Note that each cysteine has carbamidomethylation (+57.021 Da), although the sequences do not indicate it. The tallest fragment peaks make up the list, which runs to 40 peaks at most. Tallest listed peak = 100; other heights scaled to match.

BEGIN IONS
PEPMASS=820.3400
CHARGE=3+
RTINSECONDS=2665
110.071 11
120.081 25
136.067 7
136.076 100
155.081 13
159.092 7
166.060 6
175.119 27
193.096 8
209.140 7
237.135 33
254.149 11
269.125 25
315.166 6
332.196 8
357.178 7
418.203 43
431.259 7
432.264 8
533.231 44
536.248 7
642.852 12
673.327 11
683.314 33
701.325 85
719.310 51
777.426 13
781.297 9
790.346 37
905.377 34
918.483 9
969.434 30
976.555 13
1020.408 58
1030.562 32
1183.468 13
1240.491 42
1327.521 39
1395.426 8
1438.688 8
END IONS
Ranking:
1. VHTTDFPGNYSGYDDAWDQDR (confidence 0.90)
Modifications: none
Molecular formula: C107H143N29O39
Error: -4.7 ppm
Matched intensity: 82%
Cleavages seen: 13 of 20
Taxon: Homo sapiens
Fragment annotation: 110.071: imm H | 120.081: imm F | 136.076: imm Y | 155.081: int(PG) | 159.092: imm W | 175.119: y1+ | 209.140: a2+ | 237.135: b2+ | 269.125: int(PGN) | 418.203: y3+ | 533.231: y4+ | 536.248: b5-H2O+ | 673.327: a6+ | 683.314: b6-H2O+ | 701.325: b6+ | 719.310: y5+ | 790.346: y6+ | 905.377: y7+ | 969.434: b9+ | 1020.408: y8+ | 1183.468: y9+ | 1240.491: y10+ | 1327.521: y11+

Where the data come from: The sample was taken from Homo sapiens. Frag. method: HCD.